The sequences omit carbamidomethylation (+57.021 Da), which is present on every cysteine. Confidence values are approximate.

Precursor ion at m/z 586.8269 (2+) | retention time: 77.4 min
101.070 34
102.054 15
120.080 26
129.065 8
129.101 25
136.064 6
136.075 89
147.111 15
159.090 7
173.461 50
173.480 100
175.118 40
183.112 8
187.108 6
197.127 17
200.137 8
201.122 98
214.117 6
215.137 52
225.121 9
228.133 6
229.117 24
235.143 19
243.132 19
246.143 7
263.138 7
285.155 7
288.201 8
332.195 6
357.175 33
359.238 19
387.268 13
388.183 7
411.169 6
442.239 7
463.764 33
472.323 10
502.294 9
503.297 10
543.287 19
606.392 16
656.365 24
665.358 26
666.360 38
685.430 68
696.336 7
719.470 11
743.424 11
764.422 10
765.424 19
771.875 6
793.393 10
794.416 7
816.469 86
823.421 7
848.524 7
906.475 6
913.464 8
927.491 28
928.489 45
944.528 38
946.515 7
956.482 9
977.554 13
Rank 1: DLQMVNIALR
Confidence: high
Formula: C50H89N15O15S; Theoretical neutral mass: 1171.6383 Da; Precursor error: +0.8 ppm; Protein match: Prohibitin-2 (H4Q32_003832, A0ABQ8MX05); Residues: 189-198; Organism: Labeo rohita; Neutral mass: 1171.639 Da; Order not fixed by the main ion series: D1-L2, V5-N6
Peak labels: 101.070 [immonium Q], 175.118 [y1], 201.122 [a2], 229.117 [b2], 288.201 [y2], 357.175 [b3], 359.238 [y3], 472.323 [y4], 685.430 [y6], 816.469 [y7], 944.528 [y8]

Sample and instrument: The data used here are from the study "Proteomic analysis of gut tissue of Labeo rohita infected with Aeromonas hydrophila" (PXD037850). Sample organism: Labeo rohita. Experimental condition: material: intestine tissue; treatment: vehicle (PBS injection); time: 48 hours post infection. Digestion enzyme: trypsin. Spectra were acquired by HCD fragmentation; the instrument was Orbitrap Fusion.